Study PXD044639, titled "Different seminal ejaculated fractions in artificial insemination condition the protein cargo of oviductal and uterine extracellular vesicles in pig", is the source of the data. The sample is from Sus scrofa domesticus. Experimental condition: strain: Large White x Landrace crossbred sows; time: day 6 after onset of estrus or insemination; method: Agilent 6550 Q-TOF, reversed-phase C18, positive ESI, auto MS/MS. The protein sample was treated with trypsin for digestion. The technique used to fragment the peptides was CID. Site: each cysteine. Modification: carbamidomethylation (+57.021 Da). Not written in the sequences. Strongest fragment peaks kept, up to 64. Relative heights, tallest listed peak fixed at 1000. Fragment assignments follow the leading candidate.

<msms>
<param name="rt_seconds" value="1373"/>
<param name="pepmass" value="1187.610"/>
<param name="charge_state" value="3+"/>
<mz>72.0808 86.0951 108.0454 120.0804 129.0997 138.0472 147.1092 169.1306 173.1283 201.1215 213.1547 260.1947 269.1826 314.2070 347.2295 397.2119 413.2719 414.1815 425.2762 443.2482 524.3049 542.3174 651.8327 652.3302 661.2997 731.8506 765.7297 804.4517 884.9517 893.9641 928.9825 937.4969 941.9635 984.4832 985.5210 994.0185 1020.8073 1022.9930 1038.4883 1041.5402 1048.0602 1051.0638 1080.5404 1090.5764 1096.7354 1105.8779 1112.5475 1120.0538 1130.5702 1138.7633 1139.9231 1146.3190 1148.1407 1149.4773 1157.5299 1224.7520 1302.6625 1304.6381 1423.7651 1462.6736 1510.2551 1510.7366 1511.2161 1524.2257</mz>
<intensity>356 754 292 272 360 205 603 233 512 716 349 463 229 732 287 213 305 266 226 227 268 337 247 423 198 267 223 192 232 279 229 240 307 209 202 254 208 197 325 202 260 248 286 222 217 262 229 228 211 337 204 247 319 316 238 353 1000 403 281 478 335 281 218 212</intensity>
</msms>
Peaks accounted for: 260.19 y2 +LK, 347.23 y3 +S, 804.45 y7, 1302.66 y13, 651.83 y13++, 1462.67 y14 +C, 731.85 y14++, 1510.26 y28++, 201.12 b2 +SL, 314.21 b3 +L, 413.27 b4 +V, 542.32 b5 +E, 1423.77 b13, 985.52 y10-H2O, 524.30 b5-H2O, 884.95 b16-NH3++, 1041.54 b19-NH3++, 173.13 a2, 72.08 immonium V, 86.10 immonium L/I, 120.08 immonium F
Candidates:
* SLLVEPEGLEKEVTFNSLLCPSDAGASEQLSLK, probability 0.90
PTMs: only the fixed ones
Molecular formula: C155H254N38O55S
Monoisotopic mass: 3559.7967 Da
Explained intensity: 42%
Cleavages seen: 10 of 32
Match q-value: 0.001
Neutral mass: 3559.808 Da
Stretches of unproven order: S1-L2, P6-V13, T14-L19, P21-A26, S27-L30, L32-K33